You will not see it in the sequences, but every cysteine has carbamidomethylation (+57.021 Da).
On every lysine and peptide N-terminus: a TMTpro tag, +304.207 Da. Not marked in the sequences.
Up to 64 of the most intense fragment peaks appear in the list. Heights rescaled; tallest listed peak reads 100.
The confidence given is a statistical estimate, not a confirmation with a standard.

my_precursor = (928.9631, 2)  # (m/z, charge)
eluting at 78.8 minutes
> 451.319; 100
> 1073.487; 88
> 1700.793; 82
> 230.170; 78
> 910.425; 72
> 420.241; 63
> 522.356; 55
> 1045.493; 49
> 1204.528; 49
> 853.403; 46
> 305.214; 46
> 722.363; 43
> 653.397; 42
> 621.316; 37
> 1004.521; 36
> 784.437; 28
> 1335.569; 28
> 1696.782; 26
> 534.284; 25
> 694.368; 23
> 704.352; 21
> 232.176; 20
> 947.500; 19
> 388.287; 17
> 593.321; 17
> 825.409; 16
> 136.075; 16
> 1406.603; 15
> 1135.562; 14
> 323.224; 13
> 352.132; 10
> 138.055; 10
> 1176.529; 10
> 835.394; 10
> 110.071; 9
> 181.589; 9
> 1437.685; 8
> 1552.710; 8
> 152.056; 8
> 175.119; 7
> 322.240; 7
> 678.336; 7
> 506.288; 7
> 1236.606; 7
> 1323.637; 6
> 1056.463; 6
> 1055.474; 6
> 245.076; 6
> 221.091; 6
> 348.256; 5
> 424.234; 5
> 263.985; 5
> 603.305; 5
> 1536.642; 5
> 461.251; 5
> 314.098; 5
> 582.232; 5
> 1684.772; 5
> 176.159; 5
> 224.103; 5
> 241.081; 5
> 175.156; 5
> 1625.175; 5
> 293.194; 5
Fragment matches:
y1: 451.319
y2: 522.356
y3: 653.397
y4: 784.437
y5: 947.500
y6: 1004.521
y7: 1135.562
y8: 1236.606
y9: 1323.637
y10: 1437.685
b1: 420.241
b2: 534.284
b3: 621.316
b4: 722.363
b5: 853.403
b6: 910.425
b7: 1073.487
b8: 1204.528
b9: 1335.569
b10: 1406.603
b3-H2O: 603.305
b4-H2O: 704.352
b5-H2O: 835.394
b7-H2O: 1055.474
b7-NH3: 1056.463
a2: 506.288
a3: 593.321
a4: 694.368
a5: 825.409
a7: 1045.493
a8: 1176.529
int(GY): 221.091
int(MGY): 352.132
immonium Y: 136.075
tag ion: 305.214
Potential peptides: {"DNSTMGYMMAK": "99%"}
Theoretical neutral mass: 1855.9128 Da
Error: -0.6 ppm
Explained intensity: 73%
Backbone bonds with an ion: 10 of 10
Protein: Heat shock protein HSP 90-beta (Hsp90ab1, P11499)
Species: Mus musculus

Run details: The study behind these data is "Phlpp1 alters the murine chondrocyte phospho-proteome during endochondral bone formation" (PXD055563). The material is from Mus musculus. Sample conditions: material: chondrocytes; extract: phosphopeptide enriched (Fe-NTA); fraction: 08. Proteolytic enzyme: trypsin. The data come from Orbitrap Fusion Lumos.